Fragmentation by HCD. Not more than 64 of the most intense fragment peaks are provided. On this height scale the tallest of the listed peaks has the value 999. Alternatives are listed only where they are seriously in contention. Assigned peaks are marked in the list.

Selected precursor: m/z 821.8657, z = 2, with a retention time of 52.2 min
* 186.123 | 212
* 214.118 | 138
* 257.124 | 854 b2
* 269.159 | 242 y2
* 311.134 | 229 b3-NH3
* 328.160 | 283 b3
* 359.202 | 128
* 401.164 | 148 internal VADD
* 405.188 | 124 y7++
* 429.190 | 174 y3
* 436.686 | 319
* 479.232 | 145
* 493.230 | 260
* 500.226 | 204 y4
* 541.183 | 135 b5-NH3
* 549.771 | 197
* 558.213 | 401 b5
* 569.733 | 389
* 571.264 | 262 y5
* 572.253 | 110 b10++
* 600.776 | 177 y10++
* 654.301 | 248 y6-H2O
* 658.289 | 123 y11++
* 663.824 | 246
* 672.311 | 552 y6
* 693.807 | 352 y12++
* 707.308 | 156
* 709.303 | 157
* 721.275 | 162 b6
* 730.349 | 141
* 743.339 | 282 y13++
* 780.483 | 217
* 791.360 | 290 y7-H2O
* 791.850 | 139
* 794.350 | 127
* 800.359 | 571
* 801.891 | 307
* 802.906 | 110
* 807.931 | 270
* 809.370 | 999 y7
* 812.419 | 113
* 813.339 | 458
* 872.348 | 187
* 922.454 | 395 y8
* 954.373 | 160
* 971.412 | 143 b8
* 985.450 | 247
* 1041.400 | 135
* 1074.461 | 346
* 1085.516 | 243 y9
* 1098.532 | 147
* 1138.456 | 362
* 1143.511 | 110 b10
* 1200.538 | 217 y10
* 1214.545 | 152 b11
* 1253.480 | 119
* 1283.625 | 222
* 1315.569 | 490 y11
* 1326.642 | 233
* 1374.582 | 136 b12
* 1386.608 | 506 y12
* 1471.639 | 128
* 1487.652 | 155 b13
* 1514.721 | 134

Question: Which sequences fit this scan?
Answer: [Carbamyl]-NVADDYIHTAAC[Carbamidomethyl]LH [very strong, 99%]

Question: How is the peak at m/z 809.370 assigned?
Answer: At m/z 809.370: y7, corresponding to the last 7 residues (HTAACLH), charge 1+.